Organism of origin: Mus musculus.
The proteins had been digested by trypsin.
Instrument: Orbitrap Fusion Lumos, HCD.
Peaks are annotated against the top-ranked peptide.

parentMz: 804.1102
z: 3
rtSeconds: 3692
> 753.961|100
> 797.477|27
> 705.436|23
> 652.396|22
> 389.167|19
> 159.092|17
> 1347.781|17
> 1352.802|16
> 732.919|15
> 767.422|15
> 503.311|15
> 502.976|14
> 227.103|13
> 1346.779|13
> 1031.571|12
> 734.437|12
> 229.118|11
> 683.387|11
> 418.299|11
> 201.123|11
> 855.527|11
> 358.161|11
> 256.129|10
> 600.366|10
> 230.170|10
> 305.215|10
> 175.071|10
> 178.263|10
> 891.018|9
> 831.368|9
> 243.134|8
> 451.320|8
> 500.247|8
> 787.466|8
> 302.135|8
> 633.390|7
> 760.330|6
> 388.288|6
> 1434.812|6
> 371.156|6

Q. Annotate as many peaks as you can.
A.
ion	m/z
y1	451.320
y4	652.396
y5	767.422
y6++	600.366
y8++	705.436
y9++	753.961
y10++	797.477
b2	175.071
b4	389.167
b3-H2O	256.129
b4-H2O	371.156
internal-DL-CO	201.123
internal-DL	229.118
internal-LE	243.134
internal-SVD	302.135
internal-DLE	358.161
internal-PPLK[TMTpro]D	855.527
imm. W	159.092
whole tag	305.215

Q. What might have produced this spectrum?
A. SSVDLEWSPPLK[TMTpro]DGGSK[TMTpro] (0.99)

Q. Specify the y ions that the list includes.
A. y1, y4, y5, y6, y8, y9 and y10.

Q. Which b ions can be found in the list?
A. b2 and b4.

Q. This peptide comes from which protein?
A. Titin (Ttn, A2ASS6), residues 18224 to 18240.

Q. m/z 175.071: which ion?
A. For m/z 175.071, the assignment is b2: the first 2 residues (SS), charge 1+.